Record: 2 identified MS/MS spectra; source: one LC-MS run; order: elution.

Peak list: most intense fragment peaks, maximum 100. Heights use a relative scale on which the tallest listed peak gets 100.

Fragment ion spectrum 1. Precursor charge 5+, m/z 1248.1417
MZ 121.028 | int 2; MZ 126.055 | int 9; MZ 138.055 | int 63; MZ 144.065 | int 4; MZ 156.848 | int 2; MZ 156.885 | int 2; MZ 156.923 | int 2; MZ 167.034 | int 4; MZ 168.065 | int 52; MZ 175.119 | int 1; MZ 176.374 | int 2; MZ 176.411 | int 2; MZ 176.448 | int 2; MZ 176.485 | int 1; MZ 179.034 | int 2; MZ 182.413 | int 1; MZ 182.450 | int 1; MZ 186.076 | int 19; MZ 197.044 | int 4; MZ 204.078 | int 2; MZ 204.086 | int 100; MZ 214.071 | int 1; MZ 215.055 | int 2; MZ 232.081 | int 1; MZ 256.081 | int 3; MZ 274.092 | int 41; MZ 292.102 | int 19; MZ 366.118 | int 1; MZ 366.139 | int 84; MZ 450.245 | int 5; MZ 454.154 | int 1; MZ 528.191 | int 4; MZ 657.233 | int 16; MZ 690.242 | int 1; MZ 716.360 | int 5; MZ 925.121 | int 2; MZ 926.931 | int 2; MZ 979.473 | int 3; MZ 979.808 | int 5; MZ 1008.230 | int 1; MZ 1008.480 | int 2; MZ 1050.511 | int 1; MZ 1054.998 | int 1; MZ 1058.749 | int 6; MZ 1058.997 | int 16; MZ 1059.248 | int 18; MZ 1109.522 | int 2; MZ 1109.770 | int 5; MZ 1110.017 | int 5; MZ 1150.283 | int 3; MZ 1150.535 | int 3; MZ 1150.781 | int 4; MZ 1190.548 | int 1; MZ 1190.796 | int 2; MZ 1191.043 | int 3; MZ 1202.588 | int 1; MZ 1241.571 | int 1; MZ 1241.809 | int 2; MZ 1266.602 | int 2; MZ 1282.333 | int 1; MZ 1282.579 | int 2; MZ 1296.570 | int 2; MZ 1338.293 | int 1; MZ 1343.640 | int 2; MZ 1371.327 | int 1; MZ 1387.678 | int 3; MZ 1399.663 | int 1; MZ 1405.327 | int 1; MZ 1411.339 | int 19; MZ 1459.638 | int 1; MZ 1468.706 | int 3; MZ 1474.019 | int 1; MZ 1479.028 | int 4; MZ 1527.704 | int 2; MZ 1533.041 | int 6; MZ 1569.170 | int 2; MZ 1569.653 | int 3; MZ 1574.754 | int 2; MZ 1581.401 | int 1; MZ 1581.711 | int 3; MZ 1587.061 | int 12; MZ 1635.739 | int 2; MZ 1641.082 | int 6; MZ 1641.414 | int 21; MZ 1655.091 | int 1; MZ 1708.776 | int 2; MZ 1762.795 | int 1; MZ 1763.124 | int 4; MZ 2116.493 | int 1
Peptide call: NLASRPYTFHSHGITYYKEHEGAIYPDNTTDFQR carrying about 2206 Da of N-glycan of unsettled composition, taking the precursor as the M+2 isotope peak (90%)
Identified fragments: 138.055 is HexNAc fragment, 144.065 is HexNAc fragment, 168.065 is HexNAc-2H2O, 175.119 is y1, 186.076 is HexNAc-H2O, 204.086 is HexNAc, 274.092 is NeuAc-H2O, 292.102 is NeuAc, 366.139 is HexHexNAc, 450.245 is y3, 528.191 is Hex2HexNAc, 657.233 is HexHexNAcNeuAc, 925.121 is b24+++, 979.473 is b25+++, 979.808 is b25+++ isotope, 1058.749 is Y1++++, 1058.997 is Y1++++ isotope, 1059.248 is Y1++++ 2nd isotope, 1109.522 is Y2++++, 1109.770 is Y2++++ isotope, 1110.017 is Y2++++ 2nd isotope, 1190.548 is Y4++++, 1190.796 is Y4++++ isotope, 1191.043 is Y4++++ 2nd isotope, 1266.602 is b21++, 1343.640 is Y0+++, 1411.339 is Y1+++, 1468.706 is b13, 1479.028 is Y2+++, 1527.704 is Y2+Fuc+++, 1533.041 is Y3+++, 1574.754 is b27++, 1587.061 is Y4+++, 1641.082 is Y5+++, 1641.414 is Y5+++ isotope, 2116.493 is Y1++

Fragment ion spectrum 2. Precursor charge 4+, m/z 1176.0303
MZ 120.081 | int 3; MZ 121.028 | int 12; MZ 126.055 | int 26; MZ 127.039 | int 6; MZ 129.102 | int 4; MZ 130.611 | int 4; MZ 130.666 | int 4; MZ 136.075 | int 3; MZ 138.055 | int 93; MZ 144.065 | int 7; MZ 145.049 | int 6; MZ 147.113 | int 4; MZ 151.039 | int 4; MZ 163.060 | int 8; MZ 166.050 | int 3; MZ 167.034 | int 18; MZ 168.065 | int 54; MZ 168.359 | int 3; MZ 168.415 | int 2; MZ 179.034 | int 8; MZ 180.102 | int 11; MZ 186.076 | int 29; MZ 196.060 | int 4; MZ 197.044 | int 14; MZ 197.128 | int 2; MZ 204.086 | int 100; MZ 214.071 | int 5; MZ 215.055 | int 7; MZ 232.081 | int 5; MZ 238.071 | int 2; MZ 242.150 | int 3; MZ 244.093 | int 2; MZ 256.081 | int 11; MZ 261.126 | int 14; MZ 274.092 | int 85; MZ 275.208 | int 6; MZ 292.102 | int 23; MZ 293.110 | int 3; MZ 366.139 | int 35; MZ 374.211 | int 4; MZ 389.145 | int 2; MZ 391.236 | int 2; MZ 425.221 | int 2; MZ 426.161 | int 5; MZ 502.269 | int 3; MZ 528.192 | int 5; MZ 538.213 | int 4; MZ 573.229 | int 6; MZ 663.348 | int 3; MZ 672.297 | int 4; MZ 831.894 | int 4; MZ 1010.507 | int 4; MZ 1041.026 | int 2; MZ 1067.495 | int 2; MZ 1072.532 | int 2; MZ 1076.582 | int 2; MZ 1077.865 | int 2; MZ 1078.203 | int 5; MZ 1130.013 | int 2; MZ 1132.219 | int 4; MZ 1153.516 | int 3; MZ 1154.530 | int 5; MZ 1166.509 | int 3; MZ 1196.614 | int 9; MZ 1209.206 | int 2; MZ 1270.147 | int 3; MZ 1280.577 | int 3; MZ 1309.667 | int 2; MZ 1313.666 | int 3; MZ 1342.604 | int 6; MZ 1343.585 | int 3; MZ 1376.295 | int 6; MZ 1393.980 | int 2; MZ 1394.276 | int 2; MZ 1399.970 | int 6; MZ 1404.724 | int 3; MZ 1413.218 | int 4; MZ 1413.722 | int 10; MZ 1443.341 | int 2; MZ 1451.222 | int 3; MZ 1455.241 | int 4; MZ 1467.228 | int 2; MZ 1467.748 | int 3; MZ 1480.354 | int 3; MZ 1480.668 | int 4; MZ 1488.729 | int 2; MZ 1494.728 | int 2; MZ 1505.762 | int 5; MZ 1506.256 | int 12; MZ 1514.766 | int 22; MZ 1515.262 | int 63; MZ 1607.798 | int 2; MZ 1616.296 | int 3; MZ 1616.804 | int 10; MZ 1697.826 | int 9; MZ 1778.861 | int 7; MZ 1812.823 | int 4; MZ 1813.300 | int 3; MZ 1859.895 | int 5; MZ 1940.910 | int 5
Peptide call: ENYAELLEDAFLKNVTAQIC(+57.02)IDKK plus an N-glycan near 1874 Da; its composition is open, taking the precursor as the M+2 isotope peak (90%)
Identified fragments: 120.081 is imm F, 129.102 is y1-H2O, 136.075 is imm Y, 138.055 is HexNAc fragment, 144.065 is HexNAc fragment, 147.113 is y1, 168.065 is HexNAc-2H2O, 186.076 is HexNAc-H2O, 204.086 is HexNAc, 244.093 is b2, 275.208 is y2, 366.139 is HexHexNAc, 389.145 is b3-H2O, 528.192 is Hex2HexNAc, 663.348 is y5, 1076.582 is y9, 1077.865 is Y2+++, 1078.203 is Y2+++ isotope, 1413.218 is Y0++, 1413.722 is Y0++ isotope, 1514.766 is Y1++, 1515.262 is Y1++ isotope, 1616.296 is Y2++, 1616.804 is Y2++ isotope

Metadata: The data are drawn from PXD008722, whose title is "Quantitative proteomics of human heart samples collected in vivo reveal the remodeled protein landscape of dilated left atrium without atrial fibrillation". This one is from Homo sapiens. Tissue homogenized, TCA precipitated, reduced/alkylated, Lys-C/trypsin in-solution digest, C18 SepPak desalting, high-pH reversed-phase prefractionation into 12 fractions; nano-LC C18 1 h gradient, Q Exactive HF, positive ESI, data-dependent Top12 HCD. Experimental condition: material: right atrium biopsy; clinical group: mitral valve regurgitation; fraction: 4. The enzyme used for digestion was trypsin. Fragmentation was carried out by HCD.